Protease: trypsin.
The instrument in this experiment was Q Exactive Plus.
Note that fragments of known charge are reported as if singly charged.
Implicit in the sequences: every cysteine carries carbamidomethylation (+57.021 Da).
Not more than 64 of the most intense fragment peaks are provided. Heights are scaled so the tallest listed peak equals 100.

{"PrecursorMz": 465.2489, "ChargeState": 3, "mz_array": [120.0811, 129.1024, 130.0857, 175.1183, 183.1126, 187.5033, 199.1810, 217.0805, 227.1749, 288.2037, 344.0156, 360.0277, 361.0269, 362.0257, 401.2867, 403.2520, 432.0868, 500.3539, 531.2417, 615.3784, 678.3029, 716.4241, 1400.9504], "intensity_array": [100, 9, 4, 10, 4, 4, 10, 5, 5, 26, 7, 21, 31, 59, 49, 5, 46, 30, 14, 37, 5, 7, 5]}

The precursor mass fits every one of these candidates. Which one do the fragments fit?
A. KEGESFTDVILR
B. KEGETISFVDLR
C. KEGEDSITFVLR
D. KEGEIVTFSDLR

Answer: A (KEGESFTDVILR). Number of matched b and y ions: 8 for A, 2 for B, 2 for C and 2 for D.

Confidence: 0.99
Fragment ions:
y1 175.1183
y2 288.2037
y3 401.2867
y4 500.3539
y5 615.3784
y6 716.4241
b5 531.2417
b6 678.3029
int(IL-CO) 199.1810
int(ES) 217.0805
int(IL) 227.1749
imm(F) 120.0811